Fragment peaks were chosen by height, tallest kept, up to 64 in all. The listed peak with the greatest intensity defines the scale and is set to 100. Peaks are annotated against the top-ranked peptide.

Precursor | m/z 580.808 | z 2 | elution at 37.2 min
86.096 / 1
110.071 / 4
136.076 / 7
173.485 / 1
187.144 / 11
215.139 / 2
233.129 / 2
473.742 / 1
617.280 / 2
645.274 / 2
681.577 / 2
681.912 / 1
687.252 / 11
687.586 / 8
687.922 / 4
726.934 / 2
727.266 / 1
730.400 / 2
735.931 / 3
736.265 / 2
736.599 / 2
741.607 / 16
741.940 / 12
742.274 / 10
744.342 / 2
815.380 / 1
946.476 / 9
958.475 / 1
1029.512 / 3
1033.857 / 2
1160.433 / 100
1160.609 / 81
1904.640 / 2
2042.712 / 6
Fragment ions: y7 = 730.400 | y9 +SE = 946.476 | y9++ = 473.742 | b2 +TL = 215.139 | b9 = 958.475 | b10 +A = 1029.512 | a2 = 187.144 | prec = 1160.609 | Imm-L/I = 86.096 | Imm-H = 110.071
Hits:
1. TLSEGPHHVAL: 90%
PTMs: none
Calculated mass: 1159.5986 Da
Source protein: Dynamin-like GTPase OPA1, mitochondrial (OPA1, O60313)
Protein positions: 330-340
Neutral mass: 1159.601 Da
Stretches of unproven order: T1-L2, S3-E4, G5-V9

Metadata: Sample source (organism): Homo sapiens. The sample: run type: fraction series; strain: SK-N-MC expressing HLA-A*02:01; material: cells; health: Ewing sarcoma; treatment: untreated; extract: HLA class I peptides (bb7.2 immunoprecipitation); fraction: 6. The samples were not digested with a protease. The mass spectrometer used for acquisition was Orbitrap Fusion.